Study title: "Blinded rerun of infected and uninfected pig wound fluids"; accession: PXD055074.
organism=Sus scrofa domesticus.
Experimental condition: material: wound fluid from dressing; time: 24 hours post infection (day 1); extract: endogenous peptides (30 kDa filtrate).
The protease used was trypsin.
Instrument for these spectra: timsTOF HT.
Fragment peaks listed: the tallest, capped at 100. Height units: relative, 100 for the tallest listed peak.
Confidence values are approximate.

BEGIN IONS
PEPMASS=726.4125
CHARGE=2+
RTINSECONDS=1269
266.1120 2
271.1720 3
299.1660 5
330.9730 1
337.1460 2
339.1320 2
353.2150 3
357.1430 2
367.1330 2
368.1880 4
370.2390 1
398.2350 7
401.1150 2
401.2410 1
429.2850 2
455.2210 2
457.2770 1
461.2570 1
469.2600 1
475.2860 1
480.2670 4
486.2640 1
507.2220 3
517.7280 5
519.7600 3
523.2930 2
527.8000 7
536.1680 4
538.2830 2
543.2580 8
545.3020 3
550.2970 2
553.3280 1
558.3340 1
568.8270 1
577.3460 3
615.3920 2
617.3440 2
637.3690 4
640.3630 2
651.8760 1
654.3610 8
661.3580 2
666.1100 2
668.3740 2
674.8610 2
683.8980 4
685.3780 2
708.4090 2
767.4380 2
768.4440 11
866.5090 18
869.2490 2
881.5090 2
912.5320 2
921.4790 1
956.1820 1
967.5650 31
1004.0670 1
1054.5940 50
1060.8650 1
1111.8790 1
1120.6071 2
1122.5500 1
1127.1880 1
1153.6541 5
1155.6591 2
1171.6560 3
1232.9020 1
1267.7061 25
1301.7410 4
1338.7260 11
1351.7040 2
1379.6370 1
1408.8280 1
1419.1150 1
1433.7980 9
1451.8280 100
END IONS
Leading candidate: LANVSTVLTSKYR
ID confidence: confident
Chemical formula: C64H110N18O20; Mass error: -2.7 ppm; Explained intensity: 67%; Bond coverage: 8 of 12; Specificity: one end was not made by the enzyme
Interpreted peaks:
271.1720,a3
299.1660,b3
398.2350,b4
401.2410,internal-STVL
475.2860,y8-H2O^2
527.8000,y9^2
568.8270,y10-NH3^2
654.3610,y5
661.3580,y12-NH3^2
668.3740,b7-NH3
685.3780,b7
767.4380,y6
866.5090,y7
881.5090,b9-H2O
967.5650,y8
1054.5940,y9
1153.6541,y10
1267.7061,y11
1338.7260,y12
1451.8280,precursor